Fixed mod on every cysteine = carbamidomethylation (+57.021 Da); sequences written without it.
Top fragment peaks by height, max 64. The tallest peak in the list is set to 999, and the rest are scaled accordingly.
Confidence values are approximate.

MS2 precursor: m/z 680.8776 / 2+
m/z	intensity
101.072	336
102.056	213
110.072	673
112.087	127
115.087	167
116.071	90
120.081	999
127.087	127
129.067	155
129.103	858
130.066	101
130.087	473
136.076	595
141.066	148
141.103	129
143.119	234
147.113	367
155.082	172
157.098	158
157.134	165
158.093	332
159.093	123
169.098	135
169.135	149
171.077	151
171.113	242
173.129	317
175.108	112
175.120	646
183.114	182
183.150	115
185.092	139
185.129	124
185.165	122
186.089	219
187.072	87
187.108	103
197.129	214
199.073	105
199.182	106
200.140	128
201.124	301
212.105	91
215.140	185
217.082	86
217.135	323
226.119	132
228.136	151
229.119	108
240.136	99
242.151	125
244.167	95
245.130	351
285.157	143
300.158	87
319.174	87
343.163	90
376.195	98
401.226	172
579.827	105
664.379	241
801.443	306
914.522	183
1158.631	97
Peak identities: 175.120 (y1 +R) | 664.379 (y5) | 801.443 (y6 +H) | 401.226 (y6^2) | 914.522 (y7 +L) | 1158.631 (y9 +PF) | 579.827 (y9^2) | 300.158 (b3 +TTP) | 158.093 (y1-NH3) | 185.092 (b2-H2O) | 175.108 (a2) | 110.072 (imm. H) | 112.087 (imm. R-NH3) | 120.081 (imm. F) | 136.076 (imm. Y)
Best match: TTPFLHYNLVR
Conf.: 99%
Other contenders: none in contention
Elemental formula: C64H97N17O16 | Calculated mass: 1359.7299 Da | Intensity explained: 35% | Cleavages seen: 6 of 10 | Taxon: Cavia porcellus

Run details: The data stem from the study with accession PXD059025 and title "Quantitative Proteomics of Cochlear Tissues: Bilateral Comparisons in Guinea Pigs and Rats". Species in the dataset: Rattus norvegicus and Cavia porcellus. Recorded for this sample: run type: fraction series; material: cochlea (whole tissue); health: healthy; extract: SDS-PAGE in-gel trypsin digest; fraction: gel slice 2. Proteins were proteolysed with trypsin. Instrument: Q Exactive, HCD.